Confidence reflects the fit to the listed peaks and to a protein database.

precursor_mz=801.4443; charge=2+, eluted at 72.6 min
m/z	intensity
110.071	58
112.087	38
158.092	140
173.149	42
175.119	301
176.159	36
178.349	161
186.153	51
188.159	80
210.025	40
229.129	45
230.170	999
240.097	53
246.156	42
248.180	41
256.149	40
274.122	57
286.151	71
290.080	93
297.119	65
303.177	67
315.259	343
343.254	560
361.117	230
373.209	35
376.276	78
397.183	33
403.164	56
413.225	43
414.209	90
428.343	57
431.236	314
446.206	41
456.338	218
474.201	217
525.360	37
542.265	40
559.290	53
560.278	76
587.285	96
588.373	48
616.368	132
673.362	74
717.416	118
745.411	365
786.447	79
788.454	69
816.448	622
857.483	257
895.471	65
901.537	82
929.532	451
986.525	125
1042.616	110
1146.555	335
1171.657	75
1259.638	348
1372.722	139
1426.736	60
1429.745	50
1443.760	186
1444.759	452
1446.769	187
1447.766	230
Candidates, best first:
* [TMT6plex]-LIC[Carbamidomethyl]EALIEQGAR (prob. 99%)
Mods: a TMT 6/10/11-plex tag on the N-terminus and carbamidomethylation on C3; Molecular formula: C66[13C]4H121N18[15N]O21S; Theoretical neutral mass: 1600.8810 Da; Cleavages seen: 11 of 11; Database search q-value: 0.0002; Measured neutral mass: 1600.874 Da; Order not shown by the fragments: none
Peak labels:
tag ion	230.170
b5	816.448
b1	343.254
b6	929.532
b4	745.411
y11	1259.638
a1	315.259
y10	1146.555
y4	431.236
y1	175.119
y8	857.483
int. C[Carbamidomethyl]EA	361.117
b2	456.338
int. IC[Carbamidomethyl]EA	474.201
y1-17	158.092
b3	616.368
y9	986.525
a4	717.416
b7	1042.616
int. C[Carbamidomethyl]E	290.080
y4-17	414.209
a6	901.537
y7	786.447
y5	560.278
b8	1171.657
y6	673.362
y3-17	286.151
a5	788.454
y3	303.177
a2	428.343
int. IC[Carbamidomethyl]	274.122
int. IC[Carbamidomethyl]E	403.164
a3	588.373
y2-17	229.129
y4-18	413.225
y2	246.156
y5-18	542.265
Imm-R-17	112.087

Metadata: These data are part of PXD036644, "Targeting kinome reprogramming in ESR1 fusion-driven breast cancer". The study covers Homo sapiens and Mus musculus. Experimental condition: material: patient-derived xenograft tumor; clinical group: ER-positive breast cancer; fraction: 04. Peptides were generated by digestion with trypsin. Instrument used: LTQ Orbitrap. Fragmentation used: HCD.